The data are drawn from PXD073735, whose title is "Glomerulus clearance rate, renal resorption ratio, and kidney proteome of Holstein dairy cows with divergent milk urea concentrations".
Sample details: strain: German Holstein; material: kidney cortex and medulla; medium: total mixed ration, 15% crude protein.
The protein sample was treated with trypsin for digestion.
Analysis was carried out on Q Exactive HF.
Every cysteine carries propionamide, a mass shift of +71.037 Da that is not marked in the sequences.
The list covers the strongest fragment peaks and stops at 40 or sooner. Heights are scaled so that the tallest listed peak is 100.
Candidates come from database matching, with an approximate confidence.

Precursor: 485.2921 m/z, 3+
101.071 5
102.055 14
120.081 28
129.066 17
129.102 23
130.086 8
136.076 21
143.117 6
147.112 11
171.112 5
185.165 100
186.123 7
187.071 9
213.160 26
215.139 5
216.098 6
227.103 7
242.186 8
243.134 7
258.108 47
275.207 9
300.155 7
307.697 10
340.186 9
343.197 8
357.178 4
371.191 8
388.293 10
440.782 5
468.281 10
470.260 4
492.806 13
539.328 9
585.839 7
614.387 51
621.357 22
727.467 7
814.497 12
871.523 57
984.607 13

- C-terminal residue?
  Lysine, symbol K.

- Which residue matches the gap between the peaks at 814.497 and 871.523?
  The separation is 57.026, consistent with glycine (G) at residue mass 57.021.

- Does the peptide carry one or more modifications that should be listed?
  No.

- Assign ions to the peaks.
  147.112,y1
275.207,y2
388.293,y3
614.387,y5
307.697,y5²⁺
727.467,y6
814.497,y7
871.523,y8
984.607,y9
492.806,y9²⁺
585.839,y11²⁺
621.357,y12²⁺
213.160,b2
470.260,b5
129.102,y1-H2O
130.086,y1-NH3
185.165,a2
101.071,internal AG-CO
129.066,internal AG
143.117,internal LG-CO
171.112,internal LG
187.071,internal GE
215.139,internal EL-CO
227.103,internal PE
242.186,internal LK
243.134,internal EL
258.108,internal AGE
300.155,internal GEL
340.186,internal LPE
357.178,internal GELG
371.191,internal IAGE
468.281,internal PELK
102.055,E immonium

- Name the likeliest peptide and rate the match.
  VIAGELGSLPELKK - 0.99

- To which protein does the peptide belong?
  Leucine--tRNA ligase, cytoplasmic (LARS1, A0A3S5ZPT9), residues 971 to 984.

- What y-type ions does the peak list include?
  y1, y2, y3, y5, y6, y7, y8, y9, y11 and y12.

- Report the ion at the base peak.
  The peak at m/z 185.165 belongs to a2, i.e. the first 2 residues (VI), charge 1+, minus CO.